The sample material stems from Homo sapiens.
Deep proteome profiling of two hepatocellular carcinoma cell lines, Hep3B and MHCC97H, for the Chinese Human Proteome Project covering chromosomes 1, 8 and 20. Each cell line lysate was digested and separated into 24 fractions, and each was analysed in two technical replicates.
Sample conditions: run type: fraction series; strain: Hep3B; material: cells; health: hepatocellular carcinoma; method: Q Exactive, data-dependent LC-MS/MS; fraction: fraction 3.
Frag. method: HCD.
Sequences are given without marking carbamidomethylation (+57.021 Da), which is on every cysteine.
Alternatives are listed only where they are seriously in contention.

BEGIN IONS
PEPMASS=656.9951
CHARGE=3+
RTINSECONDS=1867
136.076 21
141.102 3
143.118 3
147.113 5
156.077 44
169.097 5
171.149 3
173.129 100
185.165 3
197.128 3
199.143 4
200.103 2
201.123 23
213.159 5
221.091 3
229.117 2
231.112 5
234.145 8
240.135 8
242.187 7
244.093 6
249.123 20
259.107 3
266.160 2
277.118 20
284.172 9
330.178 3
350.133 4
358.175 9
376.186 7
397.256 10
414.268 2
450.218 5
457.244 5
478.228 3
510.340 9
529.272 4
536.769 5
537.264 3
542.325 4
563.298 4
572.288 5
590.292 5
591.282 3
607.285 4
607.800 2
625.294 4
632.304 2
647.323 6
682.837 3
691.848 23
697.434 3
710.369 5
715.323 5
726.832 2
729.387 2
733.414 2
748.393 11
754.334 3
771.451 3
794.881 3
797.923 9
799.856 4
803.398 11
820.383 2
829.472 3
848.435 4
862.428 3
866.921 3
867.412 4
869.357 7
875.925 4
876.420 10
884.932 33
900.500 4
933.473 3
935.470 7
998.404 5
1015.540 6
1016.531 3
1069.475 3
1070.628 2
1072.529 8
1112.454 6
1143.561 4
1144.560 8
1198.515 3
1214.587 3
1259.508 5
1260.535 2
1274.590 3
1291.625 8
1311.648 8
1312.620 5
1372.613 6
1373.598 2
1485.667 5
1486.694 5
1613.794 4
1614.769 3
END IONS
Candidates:
  SIYGEKFEDENFILKH, 99%
Modifications: none; Calculated monoisotopic mass: 1967.9629 Da; Share of listed intensity explained: 54%; Backbone bonds with an ion: 11 of 15; Protein match: Peptidyl-prolyl cis-trans isomerase A (PPIA, P62937); Precursor neutral mass: 1967.963 Da; Residues whose order the peaks leave open: S1-I2, G4-E5, E8-D9, N11-F12
Peak assignments:
| m/z | ion |
|---|---|
| 156.077 | y1 +H |
| 284.172 | y2 +K |
| 397.256 | y3 +L |
| 510.340 | y4 +I |
| 771.451 | y6 +NF |
| 900.500 | y7 +E |
| 1144.560 | y9 +ED |
| 1291.625 | y10 +F |
| 710.369 | y11++ +K |
| 803.398 | y13++ +GE |
| 884.932 | y14++ +Y |
| 590.292 | y14+++ |
| 201.123 | b2 +SI |
| 1069.475 | b9 |
| 1198.515 | b10 +E |
| 266.160 | y2-H2O |
| 794.881 | y13-NH3++ |
| 875.925 | y14-H2O++ |
| 876.420 | y14-NH3++ |
| 173.129 | a2 |
| 221.091 | int. YG |
| 242.187 | int. LK |
| 244.093 | int. EN |
| 249.123 | int. FE-CO |
| 259.107 | int. FE-H2O |
| 277.118 | int. FE |
| 350.133 | int. YGE |
| 478.228 | int. YGEK |
| 136.076 | immonium Y |